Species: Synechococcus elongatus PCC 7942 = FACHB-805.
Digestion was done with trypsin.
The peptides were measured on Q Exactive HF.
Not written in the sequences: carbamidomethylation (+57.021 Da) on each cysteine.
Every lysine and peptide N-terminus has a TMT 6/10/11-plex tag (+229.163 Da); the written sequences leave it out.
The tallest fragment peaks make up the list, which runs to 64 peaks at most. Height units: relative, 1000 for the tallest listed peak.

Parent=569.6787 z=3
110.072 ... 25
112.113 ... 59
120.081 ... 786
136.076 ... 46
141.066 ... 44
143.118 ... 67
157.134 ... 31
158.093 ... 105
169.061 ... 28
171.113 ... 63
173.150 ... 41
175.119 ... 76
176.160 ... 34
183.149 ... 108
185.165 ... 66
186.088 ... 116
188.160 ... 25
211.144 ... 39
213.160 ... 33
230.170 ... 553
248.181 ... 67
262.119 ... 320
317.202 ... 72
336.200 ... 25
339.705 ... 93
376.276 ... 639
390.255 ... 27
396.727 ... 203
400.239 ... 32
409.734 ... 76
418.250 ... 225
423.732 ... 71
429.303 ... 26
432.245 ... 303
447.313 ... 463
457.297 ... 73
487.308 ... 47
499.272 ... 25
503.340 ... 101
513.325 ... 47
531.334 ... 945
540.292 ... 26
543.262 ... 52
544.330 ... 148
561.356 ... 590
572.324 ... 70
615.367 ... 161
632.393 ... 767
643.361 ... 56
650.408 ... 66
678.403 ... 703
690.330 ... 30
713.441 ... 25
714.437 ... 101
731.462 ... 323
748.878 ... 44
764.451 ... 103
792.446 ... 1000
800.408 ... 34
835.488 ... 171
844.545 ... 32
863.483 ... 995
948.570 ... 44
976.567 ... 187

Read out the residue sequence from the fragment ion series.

The neutral mass of the precursor (m/z 569.6787, 3+) is 1706.014 Da.

y series from the C-terminal end, starting value H2O + H+ (19.018):
y1 376.276: +357.258 = K(+229.16)
y2 447.313: +71.037 = A
y3 561.356: +114.043 = N
y4 632.393: +71.037 = A
y5 731.462: +99.069 = V
y6 844.545: +113.083 = L/I
MH+ minus the last y ion: 862.48 = a gap (residues unknown)

Stepping through the b ions from the N-terminus, beginning from a proton (1.007):
b1 317.202: +316.195 = S with the terminal +229.16
b2 418.250: +101.048 = T
b3 531.334: +113.084 = L/I
b4 678.403: +147.069 = F
b5 792.446: +114.043 = N
b6 863.483: +71.037 = A
b7 976.567: +113.084 = L/I

STLFNALVANAK, calculated mass 1706.013 Da, is the peptide that was matched. Caveat: nothing in these steps tells L from I.

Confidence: secure, 99%
Identified fragments:
- 376.276: y1
- 447.313: y2
- 561.356: y3
- 632.393: y4
- 731.462: y5
- 844.545: y6
- 317.202: b1
- 418.250: b2
- 531.334: b3
- 678.403: b4
- 792.446: b5
- 863.483: b6
- 976.567: b7
- 429.303: y2-H2O
- 544.330: y3-NH3
- 615.367: y4-NH3
- 714.437: y5-NH3
- 400.239: b2-H2O
- 513.325: b3-H2O
- 390.255: a2
- 503.340: a3
- 650.408: a4
- 764.451: a5
- 835.488: a6
- 948.570: a7
- 143.118: internal VA-CO
- 158.093: internal NA-CO
- 171.113: internal VA
- 185.165: internal LV-CO
- 186.088: internal NA
- 213.160: internal LV
- 262.119: internal FN
- 120.081: immonium F
- 230.170: tag ion